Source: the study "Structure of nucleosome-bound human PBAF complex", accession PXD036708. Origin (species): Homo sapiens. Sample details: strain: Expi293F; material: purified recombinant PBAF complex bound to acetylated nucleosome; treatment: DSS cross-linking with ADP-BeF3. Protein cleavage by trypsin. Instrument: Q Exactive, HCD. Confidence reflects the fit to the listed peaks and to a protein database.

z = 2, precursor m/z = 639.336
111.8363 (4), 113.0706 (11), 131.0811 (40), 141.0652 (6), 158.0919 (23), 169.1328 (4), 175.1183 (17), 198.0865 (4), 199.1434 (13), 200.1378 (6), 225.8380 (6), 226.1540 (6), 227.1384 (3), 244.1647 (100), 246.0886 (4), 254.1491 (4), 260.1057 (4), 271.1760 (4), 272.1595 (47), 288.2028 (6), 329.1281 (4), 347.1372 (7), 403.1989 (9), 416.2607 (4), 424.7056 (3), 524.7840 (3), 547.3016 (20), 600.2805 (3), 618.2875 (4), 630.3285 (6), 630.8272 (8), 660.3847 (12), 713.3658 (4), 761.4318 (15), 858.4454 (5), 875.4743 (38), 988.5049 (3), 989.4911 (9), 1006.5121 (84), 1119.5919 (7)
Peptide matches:
1. (+57.02)-TLMNTIMQLR (75%)
Fragment assignments: {"131.0811": "a1", "158.0919": "y1-NH3", "175.1183": "y1", "244.1647": "a2", "246.0886": "int(MN)", "254.1491": "b2-H2O", "260.1057": "int(MQ)", "271.1760": "y2-NH3", "272.1595": "b2", "288.2028": "y2", "329.1281": "int(MNT-H2O)", "347.1372": "int(MNT)", "403.1989": "b3", "416.2607": "y3", "547.3016": "y4", "600.2805": "b5-H2O", "618.2875": "b5", "630.3285": "parent-H2O^2", "630.8272": "parent-NH3^2", "660.3847": "y5", "713.3658": "b6-H2O", "761.4318": "y6", "858.4454": "y7-NH3", "875.4743": "y7", "988.5049": "y8-H2O", "989.4911": "y8-NH3", "1006.5121": "y8", "1119.5919": "y9"}